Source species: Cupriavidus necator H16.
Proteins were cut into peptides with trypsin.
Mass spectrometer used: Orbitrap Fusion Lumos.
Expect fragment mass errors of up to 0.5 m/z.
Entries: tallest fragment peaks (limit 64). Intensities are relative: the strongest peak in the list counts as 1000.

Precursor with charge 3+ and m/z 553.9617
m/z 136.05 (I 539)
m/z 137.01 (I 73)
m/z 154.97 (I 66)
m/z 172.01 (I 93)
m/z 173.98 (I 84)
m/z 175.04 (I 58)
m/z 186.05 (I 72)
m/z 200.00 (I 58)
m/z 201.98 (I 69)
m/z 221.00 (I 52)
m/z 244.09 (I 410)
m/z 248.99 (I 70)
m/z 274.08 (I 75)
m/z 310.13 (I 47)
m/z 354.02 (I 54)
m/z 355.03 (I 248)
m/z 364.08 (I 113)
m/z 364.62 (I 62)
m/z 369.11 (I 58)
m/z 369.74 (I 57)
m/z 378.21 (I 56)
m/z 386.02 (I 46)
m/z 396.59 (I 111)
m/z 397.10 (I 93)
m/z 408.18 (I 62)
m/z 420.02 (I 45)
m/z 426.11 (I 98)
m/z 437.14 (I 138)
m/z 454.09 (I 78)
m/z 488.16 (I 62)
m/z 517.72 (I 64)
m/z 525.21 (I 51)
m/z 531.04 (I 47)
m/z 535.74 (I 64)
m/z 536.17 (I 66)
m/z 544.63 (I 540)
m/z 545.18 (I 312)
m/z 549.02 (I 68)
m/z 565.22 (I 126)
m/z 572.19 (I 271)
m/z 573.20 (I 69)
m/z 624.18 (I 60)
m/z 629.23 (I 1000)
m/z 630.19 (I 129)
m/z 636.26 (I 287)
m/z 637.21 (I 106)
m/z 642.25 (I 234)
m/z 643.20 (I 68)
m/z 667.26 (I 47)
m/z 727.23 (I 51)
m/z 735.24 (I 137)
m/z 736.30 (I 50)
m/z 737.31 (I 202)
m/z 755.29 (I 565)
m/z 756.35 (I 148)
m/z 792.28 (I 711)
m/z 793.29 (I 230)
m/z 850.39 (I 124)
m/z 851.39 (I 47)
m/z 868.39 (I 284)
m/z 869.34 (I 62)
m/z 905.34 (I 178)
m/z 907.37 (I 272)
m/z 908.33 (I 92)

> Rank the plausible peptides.
NSGKTPGIIYGGAAEPK
Estimated confidence: 0.99

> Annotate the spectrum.
629.23 is y7, 792.28 is y8, 755.29 is b8, 544.63 is b11^2, 136.05 is imm(Y), 244.09 is y2, 868.39 is b9, 572.19 is y6, 355.03 is y3-18, 642.25 is b7, 793.29 is y8 13C, 737.31 is b8-18, 905.34 is y9, 756.35 is b8 13C, 630.19 is y7 13C, 850.39 is b9-18, 396.59 is y8^2, 173.98 is a2, 201.98 is b2, 643.20 is b7 13C, 488.16 is b5, 869.34 is b9 13C, 624.18 is b7-18, 378.21 is b8^2

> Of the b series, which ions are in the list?
b2, b5, b7, b8, b9 and b11.